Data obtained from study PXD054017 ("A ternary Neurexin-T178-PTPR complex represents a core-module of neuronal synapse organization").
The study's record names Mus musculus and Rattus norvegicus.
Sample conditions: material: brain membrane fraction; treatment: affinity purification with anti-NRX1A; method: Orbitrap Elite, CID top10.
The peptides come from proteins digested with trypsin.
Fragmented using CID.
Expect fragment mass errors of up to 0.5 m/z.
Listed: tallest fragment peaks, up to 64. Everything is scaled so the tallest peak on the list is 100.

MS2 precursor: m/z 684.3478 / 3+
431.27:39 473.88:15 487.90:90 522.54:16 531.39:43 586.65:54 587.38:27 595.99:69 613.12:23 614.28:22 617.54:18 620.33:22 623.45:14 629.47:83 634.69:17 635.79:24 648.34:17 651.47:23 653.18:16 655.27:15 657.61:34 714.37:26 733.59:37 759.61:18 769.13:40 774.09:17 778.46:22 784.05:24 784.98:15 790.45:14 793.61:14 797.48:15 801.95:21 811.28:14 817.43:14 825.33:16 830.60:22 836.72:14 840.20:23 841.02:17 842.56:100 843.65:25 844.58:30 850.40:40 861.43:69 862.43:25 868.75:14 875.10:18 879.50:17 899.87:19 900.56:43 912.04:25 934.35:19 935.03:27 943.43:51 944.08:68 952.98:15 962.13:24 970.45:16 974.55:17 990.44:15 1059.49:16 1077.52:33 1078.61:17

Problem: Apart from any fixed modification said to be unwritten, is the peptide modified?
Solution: Reportable modification: yes; oxidation on M15.

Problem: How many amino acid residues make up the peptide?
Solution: 18 residues.

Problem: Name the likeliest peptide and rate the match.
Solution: KHISPVQALSEFKAM[Oxidation]DSF (0.99)

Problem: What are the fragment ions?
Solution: b8²⁺ or y7²⁺ = 431.27; b9²⁺ = 487.90; b10-H2O²⁺ = 522.54; b10²⁺ = 531.39; y10²⁺ or b11²⁺ = 595.99; b17³⁺ = 629.47; y6 = 714.37; b13²⁺ = 733.59; b14²⁺ = 769.13; b7 = 790.45; y14²⁺ = 793.61; b15²⁺ = 842.56; y7 = 861.43; y7 iso1 = 862.43; b17²⁺ = 943.43; y17²⁺ = 962.13; b9 = 974.55; y8 = 990.44; y9 = 1077.52; y9 iso1 = 1078.61

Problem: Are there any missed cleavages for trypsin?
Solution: The number of missed sites is 2: after K1 and K13.

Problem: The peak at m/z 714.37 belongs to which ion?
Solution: The m/z 714.37 peak is y6, meaning the last 6 residues (KAMDSF), charge 1+.

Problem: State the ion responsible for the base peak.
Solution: The ion observed at m/z 842.56 is b15²⁺. It represents the first 15 residues (KHISPVQALSEFKAM), charge 2+.